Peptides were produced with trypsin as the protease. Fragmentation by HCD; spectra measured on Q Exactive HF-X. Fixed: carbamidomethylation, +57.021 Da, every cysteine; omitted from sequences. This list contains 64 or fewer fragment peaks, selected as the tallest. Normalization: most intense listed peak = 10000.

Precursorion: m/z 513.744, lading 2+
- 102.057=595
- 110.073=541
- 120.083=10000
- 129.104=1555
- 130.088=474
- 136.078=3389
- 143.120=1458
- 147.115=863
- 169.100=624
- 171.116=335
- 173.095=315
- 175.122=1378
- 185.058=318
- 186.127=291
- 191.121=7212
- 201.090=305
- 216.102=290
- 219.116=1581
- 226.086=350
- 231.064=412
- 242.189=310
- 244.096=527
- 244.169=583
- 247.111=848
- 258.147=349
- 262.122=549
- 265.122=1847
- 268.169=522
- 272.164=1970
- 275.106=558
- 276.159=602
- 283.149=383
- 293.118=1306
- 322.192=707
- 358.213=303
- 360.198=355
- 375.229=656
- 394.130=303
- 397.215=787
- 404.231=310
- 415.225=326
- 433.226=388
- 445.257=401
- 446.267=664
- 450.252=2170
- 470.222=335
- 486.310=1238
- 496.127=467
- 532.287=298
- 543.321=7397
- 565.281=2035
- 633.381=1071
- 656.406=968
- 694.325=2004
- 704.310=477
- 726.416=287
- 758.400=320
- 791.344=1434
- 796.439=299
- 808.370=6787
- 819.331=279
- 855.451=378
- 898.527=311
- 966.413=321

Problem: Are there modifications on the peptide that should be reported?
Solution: No reportable modification.

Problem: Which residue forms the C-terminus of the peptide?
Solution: Arginine (R).

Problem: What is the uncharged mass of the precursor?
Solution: By the relation M = (m/z − 1.00728) × 2, M is 1025.473 Da.

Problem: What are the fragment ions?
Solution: imm(E) = 102.057, imm(F) = 120.083, y1 = 175.122, a2 = 191.121, int(NE-CO) = 216.102, b2 = 219.116, int(NE-H2O) = 226.086, int(NE) = 244.096, int(FN) = 262.122, y2 = 322.192, y3-NH3 = 433.226, y3 = 450.252, y4 = 565.281, y5 = 694.325, y6-NH3 = 791.344, y6 = 808.370

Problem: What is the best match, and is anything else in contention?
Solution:
* AFNEDQFR, confident, 99%

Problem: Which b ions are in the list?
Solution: b2.

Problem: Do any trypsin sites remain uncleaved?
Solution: No missed sites.

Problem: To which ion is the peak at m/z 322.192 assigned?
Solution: The ion at m/z 322.192 is y2, corresponding to the last 2 residues (FR), charge 1+.

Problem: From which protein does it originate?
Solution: Putative enzyme structurally related to dihydroxyacetone/glyceraldehyde kinase (yloV, A0A2X0SGJ7, Brochothrix thermosphacta), residues 258 to 265; number of other genes with the same peptide: 1.